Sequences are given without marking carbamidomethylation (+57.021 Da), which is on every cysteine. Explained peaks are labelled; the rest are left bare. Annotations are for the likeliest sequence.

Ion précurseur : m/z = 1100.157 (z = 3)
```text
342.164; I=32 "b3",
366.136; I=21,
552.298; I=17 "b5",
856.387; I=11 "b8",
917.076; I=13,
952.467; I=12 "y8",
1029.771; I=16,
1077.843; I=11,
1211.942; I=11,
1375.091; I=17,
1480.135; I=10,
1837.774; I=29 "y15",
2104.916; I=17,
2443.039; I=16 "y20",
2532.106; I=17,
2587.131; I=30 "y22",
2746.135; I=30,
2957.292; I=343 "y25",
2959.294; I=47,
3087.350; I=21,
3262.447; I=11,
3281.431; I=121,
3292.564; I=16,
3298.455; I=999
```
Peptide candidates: {"[Delta:H(2)C(2)]-VSEPICGSNQVTYEGECHLCSGILYEDR": "doubtful"}
Precursor neutral mass: 3297.449 Da

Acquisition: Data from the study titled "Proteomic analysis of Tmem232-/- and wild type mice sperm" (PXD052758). Sample source (organism): Mus musculus. Sample conditions: material: sperm from caudal epididymis; time: 8 weeks old; multiplexed genotypes: Tmem232 knockout and wild type. Enzyme: trypsin. Which instrument? timsTOF Pro. Fragment peaks have been charge-reduced to 1+ wherever their charge could be determined.